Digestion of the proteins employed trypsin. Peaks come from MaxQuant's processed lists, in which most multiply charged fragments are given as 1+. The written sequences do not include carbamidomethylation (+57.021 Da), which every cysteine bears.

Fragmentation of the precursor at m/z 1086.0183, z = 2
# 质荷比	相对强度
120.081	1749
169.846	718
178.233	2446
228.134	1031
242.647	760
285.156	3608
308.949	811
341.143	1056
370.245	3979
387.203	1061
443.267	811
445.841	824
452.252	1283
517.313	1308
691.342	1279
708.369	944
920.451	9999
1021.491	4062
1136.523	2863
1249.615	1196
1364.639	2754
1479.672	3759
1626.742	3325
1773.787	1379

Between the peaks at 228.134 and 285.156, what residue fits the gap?
The difference is 57.022, which corresponds to glycine (G), residue mass 57.021.

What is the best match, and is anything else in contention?
GLGGIFFDDLDTPDQQSAFK [high]

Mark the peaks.
120.081 = immonium F; 228.134 = b3; 285.156 = b4; 452.252 = y4; 691.342 = y6-17; 708.369 = y6; 920.451 = y8; 1021.491 = y9; 1136.523 = y10; 1249.615 = y11; 1364.639 = y12; 1479.672 = y13; 1626.742 = y14; 1773.787 = y15

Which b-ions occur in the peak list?
b3 and b4.

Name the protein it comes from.
coproporphyrinogen oxidase (LOC113499803, A0A7E5W6J2, Trichoplusia ni), residues 284 to 303 (other genes whose proteins hold it: 1).